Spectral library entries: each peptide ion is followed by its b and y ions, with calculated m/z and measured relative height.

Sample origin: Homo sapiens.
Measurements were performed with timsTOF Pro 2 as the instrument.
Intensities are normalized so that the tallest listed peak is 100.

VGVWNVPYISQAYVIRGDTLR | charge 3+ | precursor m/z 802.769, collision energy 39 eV
389.251 36 (y3),
556.288 58 (b5),
655.356 47 (b6),
689.875 10 (y12^2),
827.949 29 (y14^2),
876.476 100 (y15^2),
926.010 10 (y16^2),
1076.071 34 (y18^2),
1115.588 18 (b10)

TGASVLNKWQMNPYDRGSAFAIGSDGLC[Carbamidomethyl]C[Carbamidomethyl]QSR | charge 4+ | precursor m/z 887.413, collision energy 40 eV
262.151 64 (y2),
355.639 60 (y5^2),
412.181 55 (y6^2),
440.692 100 (y7^2),
498.205 39 (y8^2),
529.298 26 (b6),
541.721 97 (y9^2),
543.291 11 (b10^2),
550.240 62 (y4),
570.232 27 (y10^2),
626.774 80 (y11^2),
710.271 75 (y5),
823.355 48 (y6),
880.376 25 (y7),
931.454 34 (b16^2),
995.403 27 (y8),
1039.000 31 (b19^2),
1082.435 39 (y9),
1085.574 11 (b10),
1108.994 25 (y20^2),
1112.534 11 (b20^2),
1139.457 89 (y10),
1148.052 12 (b21^2),
1204.594 50 (b22^2),
1216.614 67 (b11),
1233.105 50 (b23^2),
1295.565 50 (y23^2),
1323.578 11 (y12),
1362.645 56 (b26^2)

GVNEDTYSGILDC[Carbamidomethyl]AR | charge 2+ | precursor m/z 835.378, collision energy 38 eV
271.140 13 (b3),
400.183 24 (b4),
406.187 55 (y3),
515.210 65 (b5),
521.214 67 (y4),
616.257 34 (b6),
634.298 53 (y5),
779.321 30 (b7),
804.403 75 (y7),
866.353 31 (b8),
891.435 100 (y8),
1036.458 37 (b10),
1054.499 63 (y9),
1155.546 48 (y10),
1270.573 39 (y11),
1399.616 47 (y12),
1424.600 59 (b13),
1513.659 61 (y13)

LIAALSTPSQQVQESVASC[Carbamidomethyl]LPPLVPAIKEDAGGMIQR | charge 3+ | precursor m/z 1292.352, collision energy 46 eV
369.250 54 (b4),
482.334 84 (b5),
569.366 94 (b6),
670.413 72 (b7),
693.364 75 (y13^2),
742.898 33 (y14^2),
896.493 33 (y17^2),
953.035 90 (y18^2),
976.452 15 (y9),
982.557 18 (b10),
1076.566 16 (y20^2),
1110.615 33 (b11),
1112.085 40 (y21^2),
1217.631 100 (y11),
1333.686 61 (y25^2),
1383.220 46 (y26^2),
1385.721 15 (y13),
1603.321 61 (y30^2),
1653.845 43 (y31^2),
1697.361 60 (y32^2)

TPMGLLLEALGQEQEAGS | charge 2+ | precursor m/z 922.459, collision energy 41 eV
363.151 96 (y4),
387.170 17 (b4),
491.210 72 (y5),
500.254 17 (b5),
613.338 97 (b6),
620.252 100 (y6),
726.422 33 (b7),
805.332 55 (y8),
855.464 75 (b8),
918.416 58 (y9),
926.502 67 (b9),
1039.586 71 (b10),
1096.607 91 (b11),
1224.666 30 (b12),
1353.708 29 (b13),
1481.767 30 (b14),
1610.809 30 (b15)

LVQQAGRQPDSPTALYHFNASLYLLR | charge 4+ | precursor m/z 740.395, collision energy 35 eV
341.218 87 (b3),
469.277 59 (b4),
540.314 48 (b5),
547.291 20 (b10^2),
548.811 93 (y9^2),
564.350 64 (y4),
590.807 100 (b11^2),
617.341 62 (y10^2),
677.434 20 (y5),
755.414 59 (y12^2),
764.466 39 (y6),
790.933 18 (y13^2),
841.457 20 (y14^2),
863.450 59 (b16^2),
881.495 18 (b8),
889.983 75 (y15^2),
933.499 56 (y16^2),
949.547 44 (y8),
991.013 52 (y17^2),
1039.539 16 (y18^2),
1093.575 82 (b10),
1096.615 16 (y9),
1180.607 82 (b11),
1181.619 56 (y20^2),
1233.674 16 (y10),
1245.648 89 (y22^2),
1396.737 77 (y11),
1509.821 41 (y12)

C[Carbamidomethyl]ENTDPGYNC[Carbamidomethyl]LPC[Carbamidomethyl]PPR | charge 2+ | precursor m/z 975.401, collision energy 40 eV
272.172 24 (y2),
290.081 38 (b2),
369.224 15 (y3),
404.123 7 (b3),
505.171 58 (b4),
529.255 19 (y4),
620.198 64 (b5),
626.308 100 (y5),
717.251 17 (b6),
739.392 8 (y6),
774.272 18 (b7),
899.423 23 (y7),
937.336 25 (b8),
1013.466 15 (y8),
1051.379 22 (b9),
1176.529 14 (y9),
1233.550 42 (y10),
1324.493 14 (b11),
1330.603 38 (y11),
1445.630 16 (y12),
1546.678 7 (y13),
1660.721 17 (y14)

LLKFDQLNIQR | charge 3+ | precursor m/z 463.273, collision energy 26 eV
303.178 26 (y2),
416.262 29 (y3),
530.305 26 (y4),
643.389 58 (y5),
745.424 100 (b6),
858.508 55 (b7)

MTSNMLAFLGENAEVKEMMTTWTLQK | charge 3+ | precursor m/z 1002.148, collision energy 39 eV
434.170 55 (b4),
565.211 57 (b5),
678.295 37 (b6),
698.852 30 (y11^2),
749.332 45 (b7),
998.479 100 (y17^2),
998.962 93 (b18^2),
1008.518 63 (y8),
1009.485 52 (b9),
1055.021 48 (y18^2),
1066.506 29 (b10),
1128.556 12 (y19^2),
1164.074 48 (y20^2),
1220.616 89 (y21^2),
1268.601 28 (y10),
1286.136 13 (y22^2),
1343.158 38 (y23^2),
1386.674 13 (y24^2),
1495.765 44 (y12)

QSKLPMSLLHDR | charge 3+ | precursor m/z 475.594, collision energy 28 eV
290.146 9 (y2),
370.706 41 (y6^2),
427.205 100 (y3),
484.753 26 (y8^2),
540.289 8 (y4),
541.295 8 (y9^2),
653.373 29 (y5),
740.405 8 (y6),
871.445 19 (y7),
968.498 21 (y8)

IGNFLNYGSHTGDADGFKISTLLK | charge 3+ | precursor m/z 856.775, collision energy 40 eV
285.156 100 (b3),
659.351 15 (b6),
674.445 33 (y6),
845.444 47 (y16^2),
873.955 56 (y17^2),
1012.508 66 (y19^2),
1069.050 34 (y20^2),
1562.687 44 (b15)

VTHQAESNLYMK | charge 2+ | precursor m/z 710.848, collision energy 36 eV
278.153 80 (y2),
338.182 65 (b3),
441.217 35 (y3),
466.241 100 (b4),
537.278 31 (b5),
554.301 35 (y4),
666.321 34 (b6),
668.344 68 (y5),
755.376 66 (y6),
867.396 15 (b8),
884.418 55 (y7),
955.455 54 (y8),
980.480 89 (b9),
1083.514 86 (y9),
1143.543 17 (b10),
1220.573 15 (y10)

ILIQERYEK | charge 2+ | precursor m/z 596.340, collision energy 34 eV
227.175 30 (b2),
439.219 20 (y3),
595.320 50 (y4),
724.362 21 (y5),
753.462 38 (b6),
852.421 100 (y6),
965.505 79 (y7),
1045.568 7 (b8),
1078.589 17 (y8)